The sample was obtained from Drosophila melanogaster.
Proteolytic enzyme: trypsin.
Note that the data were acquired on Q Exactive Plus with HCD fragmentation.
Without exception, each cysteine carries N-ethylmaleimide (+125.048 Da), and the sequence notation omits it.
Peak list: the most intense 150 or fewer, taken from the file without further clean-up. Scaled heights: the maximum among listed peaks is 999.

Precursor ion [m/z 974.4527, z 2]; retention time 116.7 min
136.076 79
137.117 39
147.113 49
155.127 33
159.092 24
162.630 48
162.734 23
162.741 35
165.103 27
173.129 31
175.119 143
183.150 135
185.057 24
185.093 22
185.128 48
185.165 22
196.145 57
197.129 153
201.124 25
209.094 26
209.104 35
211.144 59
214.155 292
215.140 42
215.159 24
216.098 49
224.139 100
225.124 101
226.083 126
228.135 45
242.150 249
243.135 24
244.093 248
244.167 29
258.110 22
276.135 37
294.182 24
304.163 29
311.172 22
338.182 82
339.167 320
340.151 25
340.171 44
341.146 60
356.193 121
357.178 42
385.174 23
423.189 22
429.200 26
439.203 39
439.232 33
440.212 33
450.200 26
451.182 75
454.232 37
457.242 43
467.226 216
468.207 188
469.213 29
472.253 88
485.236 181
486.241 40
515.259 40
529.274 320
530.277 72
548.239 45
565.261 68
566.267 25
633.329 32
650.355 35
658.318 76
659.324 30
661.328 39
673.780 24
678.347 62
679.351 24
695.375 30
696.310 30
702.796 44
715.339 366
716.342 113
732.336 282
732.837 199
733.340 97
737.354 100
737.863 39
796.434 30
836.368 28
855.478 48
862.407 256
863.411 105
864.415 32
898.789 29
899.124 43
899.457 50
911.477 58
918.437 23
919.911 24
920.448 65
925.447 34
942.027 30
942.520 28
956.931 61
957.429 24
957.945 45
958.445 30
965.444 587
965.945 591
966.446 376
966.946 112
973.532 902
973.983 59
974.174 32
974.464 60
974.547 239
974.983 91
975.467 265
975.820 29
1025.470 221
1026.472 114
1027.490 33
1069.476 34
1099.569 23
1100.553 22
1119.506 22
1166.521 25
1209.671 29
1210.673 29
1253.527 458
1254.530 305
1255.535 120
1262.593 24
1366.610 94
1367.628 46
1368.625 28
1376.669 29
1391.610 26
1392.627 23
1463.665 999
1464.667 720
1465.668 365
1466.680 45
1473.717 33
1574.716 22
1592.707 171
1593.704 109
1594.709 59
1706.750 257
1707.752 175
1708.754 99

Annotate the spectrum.
- 136.076: imm. Y
- 175.119: y1
- 183.150: internal PI-CO
- 211.144: internal PI
- 214.155: a2
- 215.159: a2 13C
- 216.098: internal NE-CO
- 224.139: b2-H2O
- 225.124: b2-NH3
- 226.083: internal NE-H2O
- 228.135: internal LN
- 242.150: b2
- 244.093: internal NE
- 304.163: y2
- 338.182: b3-H2O
- 339.167: b3-NH3
- 340.171: b3-NH3 13C
- 341.146: internal NEP
- 356.193: b3
- 357.178: internal LNE
- 423.189: y8-NH3^2
- 439.203: internal PIC
- 454.232: internal LNEP
- 457.242: a4
- 467.226: b4-H2O
- 468.207: b4-NH3
- 469.213: b4-NH3 13C
- 472.253: y4
- 485.236: b4
- 486.241: b4 13C
- 529.274: y5
- 530.277: y5 13C
- 565.261: b5-NH3
- 566.267: b5-NH3 13C
- 658.318: y6
- 659.324: y6 13C
- 678.347: b6-NH3
- 679.351: b6-NH3 13C
- 695.375: b6
- 715.339: y7
- 716.342: y7 13C
- 732.336: y12^2
- 732.837: y12^2 13C
- 733.340: y12^2 13C2
- 862.407: y8
- 863.411: y8 13C
- 864.415: y8 13C2
- 965.444: precursor-H2O^2
- 965.945: precursor-H2O^2 13C
- 966.446: precursor-H2O^2 13C2
- 966.946: precursor-H2O^2 13C3
- 1025.470: y9
- 1026.472: y9 13C
- 1069.476: b8-NH3
- 1253.527: y10
- 1254.530: y10 13C
- 1255.535: y10 13C2
- 1366.610: y11
- 1463.665: y12
- 1464.667: y12 13C
- 1465.668: y12 13C2
- 1466.680: y12 13C3
- 1592.707: y13
- 1593.704: y13 13C
- 1594.709: y13 13C2
- 1706.750: y14
- 1707.752: y14 13C
- 1708.754: y14 13C2

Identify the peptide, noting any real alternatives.
QLNEPICYFGEGPAER
Certainty: 99%
Other candidates: nothing close

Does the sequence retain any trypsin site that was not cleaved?
No missed sites.

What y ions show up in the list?
y1, y2, y4, y5, y6, y7, y8, y9, y10, y11, y12, y13 and y14.